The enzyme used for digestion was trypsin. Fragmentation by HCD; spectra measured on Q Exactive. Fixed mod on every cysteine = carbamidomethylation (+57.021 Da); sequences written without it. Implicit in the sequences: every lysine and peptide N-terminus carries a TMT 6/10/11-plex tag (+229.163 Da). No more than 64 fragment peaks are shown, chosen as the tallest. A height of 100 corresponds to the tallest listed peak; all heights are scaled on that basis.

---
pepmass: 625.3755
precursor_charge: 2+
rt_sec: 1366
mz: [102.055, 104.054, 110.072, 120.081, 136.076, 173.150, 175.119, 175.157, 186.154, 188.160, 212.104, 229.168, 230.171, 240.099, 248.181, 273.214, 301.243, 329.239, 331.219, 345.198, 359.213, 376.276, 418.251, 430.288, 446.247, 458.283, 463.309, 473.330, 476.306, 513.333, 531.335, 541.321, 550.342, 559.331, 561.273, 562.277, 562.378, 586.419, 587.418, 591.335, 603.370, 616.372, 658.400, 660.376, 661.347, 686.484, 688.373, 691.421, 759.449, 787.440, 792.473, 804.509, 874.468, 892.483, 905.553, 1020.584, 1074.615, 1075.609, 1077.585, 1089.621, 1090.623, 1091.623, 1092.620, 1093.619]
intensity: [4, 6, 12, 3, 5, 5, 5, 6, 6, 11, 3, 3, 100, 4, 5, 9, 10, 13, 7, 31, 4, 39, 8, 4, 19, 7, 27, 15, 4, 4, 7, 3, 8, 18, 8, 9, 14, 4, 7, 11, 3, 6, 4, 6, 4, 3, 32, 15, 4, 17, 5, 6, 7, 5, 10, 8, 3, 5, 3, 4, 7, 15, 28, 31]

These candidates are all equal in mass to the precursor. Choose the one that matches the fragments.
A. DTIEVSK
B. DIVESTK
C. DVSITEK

Option: A; peptide: DTIEVSK.

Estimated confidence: firm, 99%
Peak identities:
- 376.276: y1
- 463.309: y2
- 562.378: y3
- 691.421: y4
- 804.509: y5
- 905.553: y6
- 345.198: b1
- 446.247: b2
- 559.331: b3
- 688.373: b4
- 787.440: b5
- 874.468: b6
- 541.321: b3-H2O
- 418.251: a2
- 531.335: a3
- 660.376: a4
- 759.449: a5
- 616.372: prec-H2O²⁺
- 102.055: immonium E
- 230.171: tag ion